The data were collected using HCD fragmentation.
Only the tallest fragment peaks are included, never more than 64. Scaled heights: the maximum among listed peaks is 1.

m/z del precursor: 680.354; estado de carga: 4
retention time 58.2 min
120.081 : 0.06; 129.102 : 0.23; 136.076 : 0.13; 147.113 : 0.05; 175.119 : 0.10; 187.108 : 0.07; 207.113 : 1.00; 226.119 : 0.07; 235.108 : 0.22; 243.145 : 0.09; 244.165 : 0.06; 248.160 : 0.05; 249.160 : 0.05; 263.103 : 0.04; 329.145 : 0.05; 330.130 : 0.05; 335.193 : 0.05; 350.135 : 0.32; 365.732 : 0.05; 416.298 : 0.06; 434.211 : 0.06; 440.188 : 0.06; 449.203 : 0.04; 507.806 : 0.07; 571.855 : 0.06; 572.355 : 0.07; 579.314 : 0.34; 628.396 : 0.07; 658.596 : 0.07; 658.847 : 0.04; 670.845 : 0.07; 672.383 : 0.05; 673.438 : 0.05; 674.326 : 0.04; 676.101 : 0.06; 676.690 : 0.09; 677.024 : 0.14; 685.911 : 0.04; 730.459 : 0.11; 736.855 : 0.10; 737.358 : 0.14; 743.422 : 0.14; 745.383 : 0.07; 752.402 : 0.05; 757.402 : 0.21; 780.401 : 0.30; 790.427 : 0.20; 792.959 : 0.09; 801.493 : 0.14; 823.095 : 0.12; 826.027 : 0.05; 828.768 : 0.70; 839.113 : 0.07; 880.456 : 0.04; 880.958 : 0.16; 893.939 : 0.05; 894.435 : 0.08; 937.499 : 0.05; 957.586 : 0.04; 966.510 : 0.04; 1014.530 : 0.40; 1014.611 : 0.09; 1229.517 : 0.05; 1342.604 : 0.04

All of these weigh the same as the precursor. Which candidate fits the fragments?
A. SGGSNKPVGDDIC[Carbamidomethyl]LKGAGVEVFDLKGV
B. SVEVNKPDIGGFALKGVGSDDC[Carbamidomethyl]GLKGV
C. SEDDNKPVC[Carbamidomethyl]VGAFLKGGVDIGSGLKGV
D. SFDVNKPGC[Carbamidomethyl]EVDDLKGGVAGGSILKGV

D

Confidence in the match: 90%
Annotated peaks: 120.08 immonium F, 207.11 a2, 235.11 b2, 243.15 int NK, 263.10 int FD, 330.13 int VDD, 350.14 b3, 365.73 y8(2+), 416.30 y4, 449.20 b4, 507.81 y12(2+), 571.86 y13(2+), 572.36 y13(2+) M+1, 628.40 y14(2+), 658.60 y26(4+), 658.85 y26(4+) M+1, 673.44 y7, 674.33 b6-17, 676.10 prec-17(4+), 676.69 y21(3+), 677.02 y21(3+) M+1, 685.91 y15(2+), 730.46 y8, 743.42 y16(2+), 757.40 y23(3+), 790.43 y24(3+), 792.96 y17(2+), 801.49 y9, 828.77 y25(3+), 937.50 y19(2+), 957.59 y11, 1014.53 y21(2+), 1014.61 y12